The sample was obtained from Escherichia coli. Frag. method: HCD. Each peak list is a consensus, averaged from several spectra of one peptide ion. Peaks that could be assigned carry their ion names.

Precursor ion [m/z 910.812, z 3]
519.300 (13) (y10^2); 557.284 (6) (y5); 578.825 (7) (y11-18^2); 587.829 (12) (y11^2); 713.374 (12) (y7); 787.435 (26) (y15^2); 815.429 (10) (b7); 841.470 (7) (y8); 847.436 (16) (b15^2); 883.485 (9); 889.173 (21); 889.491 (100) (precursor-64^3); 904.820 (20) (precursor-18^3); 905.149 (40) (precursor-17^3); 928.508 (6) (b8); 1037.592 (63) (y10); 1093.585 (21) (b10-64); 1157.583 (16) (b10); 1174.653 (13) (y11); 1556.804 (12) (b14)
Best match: RNM[Oxidation]INVALNN[Deamidated]GTLQHPVKGVHTGSR
Reliability: 0.90
Calculated mass: 2729.4144 Da | Intensity explained: 93% | Bond coverage: 8 of 24